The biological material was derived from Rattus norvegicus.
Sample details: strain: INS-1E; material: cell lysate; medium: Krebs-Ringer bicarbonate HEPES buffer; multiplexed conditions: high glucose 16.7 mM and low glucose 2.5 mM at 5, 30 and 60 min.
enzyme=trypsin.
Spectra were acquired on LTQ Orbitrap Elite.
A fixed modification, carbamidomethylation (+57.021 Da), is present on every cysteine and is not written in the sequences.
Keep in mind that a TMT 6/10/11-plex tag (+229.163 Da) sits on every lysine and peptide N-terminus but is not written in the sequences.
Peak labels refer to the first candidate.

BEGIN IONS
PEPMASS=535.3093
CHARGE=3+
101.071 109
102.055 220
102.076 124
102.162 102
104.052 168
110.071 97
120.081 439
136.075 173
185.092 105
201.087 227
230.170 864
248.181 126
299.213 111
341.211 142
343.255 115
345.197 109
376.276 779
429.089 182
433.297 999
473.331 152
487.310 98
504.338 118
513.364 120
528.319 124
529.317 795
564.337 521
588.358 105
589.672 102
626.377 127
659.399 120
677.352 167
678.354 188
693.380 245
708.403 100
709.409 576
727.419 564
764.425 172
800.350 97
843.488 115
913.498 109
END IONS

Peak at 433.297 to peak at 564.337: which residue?
A gap of 131.040 fits methionine (M), residue mass 131.040.

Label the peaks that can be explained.
433.297 y(2); 230.170 whole tag; 529.317 b(3); 376.276 y(1); 709.409 b(5)-H2O; 727.419 b(5); 564.337 y(3); 693.380 y(4); 201.087 internal-AE; 102.055 immonium E; 764.425 y(5); 104.052 immonium M; 626.377 b(4); 343.255 b(1)

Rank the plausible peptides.
IADPTLAEMGK
Reliability: firm
Could also be: n/a

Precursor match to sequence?
Since the calculated m/z is 535.3092, the error works out to +0.2 ppm.

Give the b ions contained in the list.
b1, b3, b4 and b5.

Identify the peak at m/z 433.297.
m/z 433.297 is due to y(2), that is, the last 2 residues (GK), charge 1+.